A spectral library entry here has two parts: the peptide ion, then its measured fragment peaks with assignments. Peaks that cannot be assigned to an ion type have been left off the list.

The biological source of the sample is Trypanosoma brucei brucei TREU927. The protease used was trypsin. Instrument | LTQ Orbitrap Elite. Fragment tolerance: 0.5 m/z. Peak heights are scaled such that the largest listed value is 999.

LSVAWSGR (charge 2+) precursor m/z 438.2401
173.11|111 <a2>
201.07|256 <b2>
232.19|83 <y2>
272.23|23 <a3>
282.16|394 <b3-H2O>
300.16|118 <b3>
319.19|337 <y3>
338.36|391 <y6 2+>
343.27|121 <a4>
353.29|50 <b4-H2O>
371.14|354 <b4>
429.17|428 <p-H2O 2+>
505.31|999 <y4>
506.29|167 <y4 13C>
539.40|75 <b5-H2O>
540.34|26 <b5-H2O 13C>
557.40|79 <b5>
576.35|830 <y5>
577.50|148 <y5 13C>
644.49|22 <b6>
675.49|646 <y6>
676.44|209 <y6 13C>
762.51|80 <y7>
Confidence in the match: high, 99%